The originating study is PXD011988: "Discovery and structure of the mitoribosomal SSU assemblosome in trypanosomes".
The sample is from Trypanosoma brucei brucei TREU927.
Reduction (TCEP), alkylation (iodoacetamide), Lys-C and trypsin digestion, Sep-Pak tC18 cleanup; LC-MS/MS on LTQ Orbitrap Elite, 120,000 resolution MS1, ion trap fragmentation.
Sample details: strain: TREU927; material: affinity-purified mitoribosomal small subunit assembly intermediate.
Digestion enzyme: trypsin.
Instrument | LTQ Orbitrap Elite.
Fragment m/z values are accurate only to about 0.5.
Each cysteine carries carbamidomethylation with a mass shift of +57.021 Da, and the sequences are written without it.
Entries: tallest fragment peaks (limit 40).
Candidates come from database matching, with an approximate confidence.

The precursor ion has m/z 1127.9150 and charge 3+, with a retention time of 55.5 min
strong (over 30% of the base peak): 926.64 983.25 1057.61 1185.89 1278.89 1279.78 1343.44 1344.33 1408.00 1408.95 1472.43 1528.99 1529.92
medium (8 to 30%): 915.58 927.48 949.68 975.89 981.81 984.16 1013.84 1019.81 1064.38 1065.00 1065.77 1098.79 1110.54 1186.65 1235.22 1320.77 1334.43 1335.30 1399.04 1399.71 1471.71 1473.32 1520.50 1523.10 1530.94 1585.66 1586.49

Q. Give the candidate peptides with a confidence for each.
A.
#1 VLLNKEESVELYLPYRDANGELLAQGEYR (0.99)

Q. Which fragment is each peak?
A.
1408.00 y24++
1343.44 y23++
926.64 y16++
1185.89 y20++
1278.89 y22++
1057.61 y27+++
983.25 y17++
1528.99 y26++
981.81 y25+++
1585.66 y27++
1019.81 y26+++
1235.22 y21++
1471.71 y25++
1065.00 y18++
1320.77 y12+
949.68 y8+
1399.71 b12-H2O+
1523.10 b27++

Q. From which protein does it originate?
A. Uncharacterized protein (Tb07.13M20.300, Q57YB5), residues 758 to 786.

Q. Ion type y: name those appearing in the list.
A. y8, y12, y16, y17, y18, y20, y21, y22, y23, y24, y25, y26 and y27.

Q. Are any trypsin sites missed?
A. 2 missed, following K5 and R16.

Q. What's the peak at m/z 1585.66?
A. Peak m/z 1585.66 -> y27++: the last 27 residues (LNKEESVELYLPYRDANGELLAQGEYR), charge 2+.